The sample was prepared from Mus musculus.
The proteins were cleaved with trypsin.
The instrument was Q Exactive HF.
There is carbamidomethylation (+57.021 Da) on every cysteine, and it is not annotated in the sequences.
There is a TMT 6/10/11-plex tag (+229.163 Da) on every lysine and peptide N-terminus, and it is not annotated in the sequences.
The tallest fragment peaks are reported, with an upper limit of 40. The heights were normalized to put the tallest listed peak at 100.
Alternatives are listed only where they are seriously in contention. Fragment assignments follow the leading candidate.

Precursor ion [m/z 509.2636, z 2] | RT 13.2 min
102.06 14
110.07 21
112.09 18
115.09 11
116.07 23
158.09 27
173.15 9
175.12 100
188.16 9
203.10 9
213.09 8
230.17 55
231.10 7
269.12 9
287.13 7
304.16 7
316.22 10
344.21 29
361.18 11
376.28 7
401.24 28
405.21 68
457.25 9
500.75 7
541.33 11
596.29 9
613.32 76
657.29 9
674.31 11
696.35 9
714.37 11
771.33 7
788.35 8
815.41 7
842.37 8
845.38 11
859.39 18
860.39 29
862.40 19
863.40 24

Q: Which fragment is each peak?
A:
102.06: immonium E
112.09: immonium R-NH3
158.09: y1-NH3
175.12: y1
203.10: int TE-CO
213.09: int PD
230.17: intact tag
231.10: int TE
287.13: y2-NH3
304.16: y2
316.22: a1
344.21: b1
401.24: b2
405.21: y3
500.75: p-NH3++
596.29: b4-NH3
613.32: b4
657.29: y6-NH3
674.31: y6
696.35: b5-H2O
714.37: b5

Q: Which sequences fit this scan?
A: NGPDTER - near certain, 98%

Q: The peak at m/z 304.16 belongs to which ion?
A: The peak at m/z 304.16 is y2: the last 2 residues (ER), charge 1+.